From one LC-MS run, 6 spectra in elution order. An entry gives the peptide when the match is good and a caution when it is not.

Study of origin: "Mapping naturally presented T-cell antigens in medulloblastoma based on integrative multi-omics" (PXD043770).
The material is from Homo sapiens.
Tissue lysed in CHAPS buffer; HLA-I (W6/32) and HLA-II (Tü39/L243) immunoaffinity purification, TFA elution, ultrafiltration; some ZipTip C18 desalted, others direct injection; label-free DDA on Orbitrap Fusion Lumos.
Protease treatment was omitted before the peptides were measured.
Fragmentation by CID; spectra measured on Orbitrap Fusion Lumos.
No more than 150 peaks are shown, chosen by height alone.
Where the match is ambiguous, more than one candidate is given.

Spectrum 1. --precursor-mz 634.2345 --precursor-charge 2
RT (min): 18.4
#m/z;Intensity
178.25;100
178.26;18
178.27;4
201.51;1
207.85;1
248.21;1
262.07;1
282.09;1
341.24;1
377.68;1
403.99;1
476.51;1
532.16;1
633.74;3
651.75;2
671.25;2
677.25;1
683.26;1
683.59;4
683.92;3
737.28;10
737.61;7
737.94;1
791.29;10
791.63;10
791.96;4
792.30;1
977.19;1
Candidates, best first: no confident match
Precursor neutral mass: 1266.454 Da

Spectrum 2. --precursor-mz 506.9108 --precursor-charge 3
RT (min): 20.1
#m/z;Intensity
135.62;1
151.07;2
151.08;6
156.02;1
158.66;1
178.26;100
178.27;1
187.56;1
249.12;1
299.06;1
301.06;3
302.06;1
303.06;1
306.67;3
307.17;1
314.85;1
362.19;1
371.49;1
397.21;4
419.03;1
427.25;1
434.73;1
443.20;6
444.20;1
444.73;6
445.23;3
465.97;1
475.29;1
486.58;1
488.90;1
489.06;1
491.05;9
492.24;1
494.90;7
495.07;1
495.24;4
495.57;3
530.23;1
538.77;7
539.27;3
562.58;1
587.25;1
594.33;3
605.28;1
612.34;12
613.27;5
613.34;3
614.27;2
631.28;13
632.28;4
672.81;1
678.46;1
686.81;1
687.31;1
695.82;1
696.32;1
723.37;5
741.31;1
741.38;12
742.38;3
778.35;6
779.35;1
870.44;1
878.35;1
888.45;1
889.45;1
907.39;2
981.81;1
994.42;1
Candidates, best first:
- NRGDSTFESKSYK: very strong
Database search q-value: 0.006
Source protein: Fibrinogen alpha chain (FGA, P02671)
Precursor neutral mass: 1517.711 Da
Interpreted peaks: 397.21 (y3); 612.34 (y5); 306.67 (y5^2); 741.38 (y6); 888.45 (y7); 444.73 (y7^2); 538.77 (y9^2); 443.20 (b4); 530.23 (b5); 631.28 (b6); 778.35 (b7); 907.39 (b8); 994.42 (b9); 605.28 (b11^2); 686.81 (b12^2); 594.33 (y5-H2O); 723.37 (y6-H2O); 362.19 (y6-H2O^2); 870.44 (y7-H2O); 613.27 (b6-H2O); 307.17 (y5^2+i); 444.20 (b4+i); 445.23 (y7^2+i); 539.27 (y9^2+i); 613.34 (y5+i); 614.27 (b6-H2O+i); 632.28 (b6+i); 687.31 (b12^2+i); 742.38 (y6+i); 779.35 (b7+i); 889.45 (y7+i)

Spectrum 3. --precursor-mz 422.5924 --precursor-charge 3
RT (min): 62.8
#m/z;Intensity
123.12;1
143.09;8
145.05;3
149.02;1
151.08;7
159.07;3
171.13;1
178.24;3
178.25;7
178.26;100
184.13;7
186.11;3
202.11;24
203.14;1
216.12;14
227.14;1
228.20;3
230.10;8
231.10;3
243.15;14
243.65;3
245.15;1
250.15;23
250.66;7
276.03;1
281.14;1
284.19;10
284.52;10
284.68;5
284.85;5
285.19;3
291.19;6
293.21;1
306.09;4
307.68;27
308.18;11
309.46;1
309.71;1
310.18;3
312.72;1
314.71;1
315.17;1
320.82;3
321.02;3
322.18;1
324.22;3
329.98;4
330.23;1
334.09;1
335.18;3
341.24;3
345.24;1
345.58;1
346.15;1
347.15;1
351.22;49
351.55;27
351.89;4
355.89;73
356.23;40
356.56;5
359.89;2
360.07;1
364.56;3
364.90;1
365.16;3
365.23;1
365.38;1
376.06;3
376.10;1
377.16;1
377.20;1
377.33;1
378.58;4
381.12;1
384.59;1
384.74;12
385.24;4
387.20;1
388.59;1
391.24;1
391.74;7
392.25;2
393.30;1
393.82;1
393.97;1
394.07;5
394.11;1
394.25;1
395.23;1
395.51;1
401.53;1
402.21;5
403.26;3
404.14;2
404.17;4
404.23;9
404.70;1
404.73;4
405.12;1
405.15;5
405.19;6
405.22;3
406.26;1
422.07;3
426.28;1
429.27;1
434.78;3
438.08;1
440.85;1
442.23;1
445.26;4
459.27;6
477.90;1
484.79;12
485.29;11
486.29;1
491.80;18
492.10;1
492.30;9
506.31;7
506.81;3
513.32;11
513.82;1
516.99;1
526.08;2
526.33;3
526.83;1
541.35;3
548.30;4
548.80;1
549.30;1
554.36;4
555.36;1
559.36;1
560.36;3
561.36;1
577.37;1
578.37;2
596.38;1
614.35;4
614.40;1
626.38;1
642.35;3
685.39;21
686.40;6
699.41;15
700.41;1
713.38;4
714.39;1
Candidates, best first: not identified
Precursor neutral mass: 1264.755 Da

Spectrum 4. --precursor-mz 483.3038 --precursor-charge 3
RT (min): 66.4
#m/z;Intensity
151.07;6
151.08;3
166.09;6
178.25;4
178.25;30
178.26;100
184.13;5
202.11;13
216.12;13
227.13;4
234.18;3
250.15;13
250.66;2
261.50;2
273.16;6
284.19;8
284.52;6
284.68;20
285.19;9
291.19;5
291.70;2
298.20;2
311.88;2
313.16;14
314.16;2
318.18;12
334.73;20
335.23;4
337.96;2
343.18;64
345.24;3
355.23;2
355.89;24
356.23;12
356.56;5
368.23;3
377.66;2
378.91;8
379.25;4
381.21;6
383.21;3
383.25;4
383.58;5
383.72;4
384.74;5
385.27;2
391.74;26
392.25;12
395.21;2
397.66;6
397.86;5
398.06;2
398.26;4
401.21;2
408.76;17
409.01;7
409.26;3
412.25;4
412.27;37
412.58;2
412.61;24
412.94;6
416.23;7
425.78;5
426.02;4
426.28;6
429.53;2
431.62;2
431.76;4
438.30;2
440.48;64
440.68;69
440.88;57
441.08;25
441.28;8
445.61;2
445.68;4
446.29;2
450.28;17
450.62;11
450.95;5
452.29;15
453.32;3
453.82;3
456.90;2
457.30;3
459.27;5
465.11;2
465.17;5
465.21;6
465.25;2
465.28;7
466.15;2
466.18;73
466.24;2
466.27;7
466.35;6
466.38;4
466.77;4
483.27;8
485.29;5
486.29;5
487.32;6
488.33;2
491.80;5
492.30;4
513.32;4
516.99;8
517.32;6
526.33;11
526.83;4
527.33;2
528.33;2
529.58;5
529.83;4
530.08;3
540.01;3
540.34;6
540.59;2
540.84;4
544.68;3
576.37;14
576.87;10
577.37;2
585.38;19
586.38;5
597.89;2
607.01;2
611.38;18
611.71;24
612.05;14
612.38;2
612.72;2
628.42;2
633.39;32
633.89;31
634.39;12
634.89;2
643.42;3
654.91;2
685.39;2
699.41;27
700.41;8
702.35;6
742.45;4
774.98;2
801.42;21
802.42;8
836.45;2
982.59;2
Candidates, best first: no reliable match
Precursor neutral mass: 1446.890 Da

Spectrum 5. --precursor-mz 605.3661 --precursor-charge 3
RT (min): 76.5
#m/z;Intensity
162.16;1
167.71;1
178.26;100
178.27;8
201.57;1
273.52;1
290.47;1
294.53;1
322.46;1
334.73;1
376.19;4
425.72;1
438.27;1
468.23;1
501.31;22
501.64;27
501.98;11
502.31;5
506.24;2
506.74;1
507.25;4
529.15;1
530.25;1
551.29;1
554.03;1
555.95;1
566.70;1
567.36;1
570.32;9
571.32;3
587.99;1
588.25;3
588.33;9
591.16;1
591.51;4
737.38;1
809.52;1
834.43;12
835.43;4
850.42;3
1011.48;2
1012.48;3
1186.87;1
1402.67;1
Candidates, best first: not identified
Precursor neutral mass: 1813.076 Da

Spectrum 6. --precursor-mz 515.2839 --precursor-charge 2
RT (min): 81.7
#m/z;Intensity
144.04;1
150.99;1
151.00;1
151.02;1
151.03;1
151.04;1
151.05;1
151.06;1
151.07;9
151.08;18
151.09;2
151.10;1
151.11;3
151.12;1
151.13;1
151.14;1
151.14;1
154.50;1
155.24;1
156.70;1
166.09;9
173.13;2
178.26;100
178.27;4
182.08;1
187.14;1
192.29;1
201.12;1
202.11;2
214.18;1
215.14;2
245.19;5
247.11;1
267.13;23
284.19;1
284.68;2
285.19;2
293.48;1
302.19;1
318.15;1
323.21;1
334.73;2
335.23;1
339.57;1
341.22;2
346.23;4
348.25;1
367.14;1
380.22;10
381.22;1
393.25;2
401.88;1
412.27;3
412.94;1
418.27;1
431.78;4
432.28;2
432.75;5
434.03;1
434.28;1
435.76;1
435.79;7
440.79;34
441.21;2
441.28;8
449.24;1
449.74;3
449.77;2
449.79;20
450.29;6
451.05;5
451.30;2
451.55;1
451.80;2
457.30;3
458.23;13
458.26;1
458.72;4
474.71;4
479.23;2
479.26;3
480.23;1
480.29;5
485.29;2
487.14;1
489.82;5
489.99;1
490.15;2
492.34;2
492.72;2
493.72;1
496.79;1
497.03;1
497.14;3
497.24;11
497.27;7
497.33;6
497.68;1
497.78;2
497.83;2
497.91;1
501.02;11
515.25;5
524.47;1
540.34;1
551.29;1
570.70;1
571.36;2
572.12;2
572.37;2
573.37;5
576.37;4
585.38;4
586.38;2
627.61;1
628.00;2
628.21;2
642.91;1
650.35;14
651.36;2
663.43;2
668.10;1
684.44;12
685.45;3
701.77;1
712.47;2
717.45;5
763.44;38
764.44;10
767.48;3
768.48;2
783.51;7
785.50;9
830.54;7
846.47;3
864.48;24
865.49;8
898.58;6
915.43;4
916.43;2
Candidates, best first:
- TAKYSVLTF: moderate
Precursor neutral mass: 1028.553 Da
Interpreted peaks: 166.09 (y1); 267.13 (y2); 380.22 (y3); 650.35 (b6); 763.44 (b7); 864.48 (b8); 432.75 (b8^2); 846.47 (b8-H2O); 381.22 (y3+i); 651.36 (b6+i); 764.44 (b7+i); 865.49 (b8+i)